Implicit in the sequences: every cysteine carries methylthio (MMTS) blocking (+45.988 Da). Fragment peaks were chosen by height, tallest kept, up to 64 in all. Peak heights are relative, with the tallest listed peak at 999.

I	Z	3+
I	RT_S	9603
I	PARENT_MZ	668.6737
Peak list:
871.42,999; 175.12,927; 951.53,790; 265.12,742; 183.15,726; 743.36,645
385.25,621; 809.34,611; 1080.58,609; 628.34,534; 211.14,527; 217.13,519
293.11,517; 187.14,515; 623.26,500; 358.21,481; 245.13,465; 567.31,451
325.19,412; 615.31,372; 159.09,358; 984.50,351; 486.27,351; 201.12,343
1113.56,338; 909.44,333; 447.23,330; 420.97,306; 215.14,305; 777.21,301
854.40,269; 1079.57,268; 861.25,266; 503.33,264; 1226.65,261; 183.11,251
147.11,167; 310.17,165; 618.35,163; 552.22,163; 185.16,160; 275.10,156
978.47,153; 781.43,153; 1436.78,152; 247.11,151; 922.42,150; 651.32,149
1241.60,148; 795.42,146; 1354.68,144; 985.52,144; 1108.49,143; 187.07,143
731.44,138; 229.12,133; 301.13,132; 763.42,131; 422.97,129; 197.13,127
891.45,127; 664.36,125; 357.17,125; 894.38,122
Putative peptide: EYLPFLQELQDNEPLR
Estimated probability: 0.99
Competing matches: nothing close
Modifications: none
Chemical formula: C91H138N22O29
Backbone bonds with an ion: 10 of 15
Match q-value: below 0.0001
From protein: Elongator complex protein 1 (IKI3, Q06706)
Residues: 950-965
Stretches of unproven order: E1-Y2, L3-F5, N12-E13, P14-L15
Fragment assignments: 175.12 y1, 385.25 y3, 628.34 y5, 743.36 y6, 871.42 y7, 984.50 y8, 1113.56 y9, 1241.60 y10, 1354.68 y11, 293.11 b2, 891.45 b7, 854.40 y7-NH3, 275.10 b2-H2O, 265.12 a2, 357.17 int. LQD, 358.21 int. LPF, 486.27 int. PFLQ, 615.31 int. PFLQE

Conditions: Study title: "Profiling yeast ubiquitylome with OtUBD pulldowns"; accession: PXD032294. Material from Saccharomyces cerevisiae was analysed. Experimental condition: material: whole cell lysate, affinity pulldown eluate; medium: YPD; time: mid-exponential phase. Protein cleavage by trypsin. Data acquired on Q Exactive.